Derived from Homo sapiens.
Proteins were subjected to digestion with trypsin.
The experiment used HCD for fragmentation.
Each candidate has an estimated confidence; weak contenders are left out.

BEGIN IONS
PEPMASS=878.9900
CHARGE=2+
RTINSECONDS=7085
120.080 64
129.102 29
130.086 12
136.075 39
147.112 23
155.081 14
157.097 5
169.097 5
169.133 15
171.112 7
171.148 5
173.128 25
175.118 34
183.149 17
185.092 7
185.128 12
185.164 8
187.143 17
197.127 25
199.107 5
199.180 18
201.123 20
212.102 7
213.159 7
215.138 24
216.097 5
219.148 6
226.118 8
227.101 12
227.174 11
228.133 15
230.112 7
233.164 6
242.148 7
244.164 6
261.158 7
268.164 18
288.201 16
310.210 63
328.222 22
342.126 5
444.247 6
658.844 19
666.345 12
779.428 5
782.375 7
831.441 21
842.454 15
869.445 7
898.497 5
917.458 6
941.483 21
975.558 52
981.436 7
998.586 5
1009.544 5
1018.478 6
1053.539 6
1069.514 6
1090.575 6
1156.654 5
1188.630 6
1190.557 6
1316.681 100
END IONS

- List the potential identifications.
  ITIIPQ[Deamidated]DPVLFSGSLR, 0.99

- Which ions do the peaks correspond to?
  y1	175.118
y2	288.201
y6	666.345
y7	779.428
y9	975.558
y10	1090.575
y12	1316.681
y12++	658.844
b2	215.138
b3	328.222
b2-H2O	197.127
b3-H2O	310.210
a2	187.143
internal SL-CO	173.128
internal VL-CO	185.164
internal PQ[Deamidated]-CO	199.107
internal II-CO	199.180
internal SL	201.123
internal VL	213.159
internal PQ[Deamidated]	227.101
internal II	227.174
internal LF-CO	233.164
internal LF	261.158
internal PQ[Deamidated]D	342.126
imm(F)	120.080

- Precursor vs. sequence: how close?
  The calculated value is m/z 878.9958, and the resulting error is -6.6 ppm.

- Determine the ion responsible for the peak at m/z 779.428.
  Ion: y7. m/z: 779.428. Corresponds to the last 7 residues (LFSGSLR), charge 1+.

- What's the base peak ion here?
  m/z 1316.681 is y12: the last 12 residues (PQDPVLFSGSLR), charge 1+.

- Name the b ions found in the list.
  b2 and b3.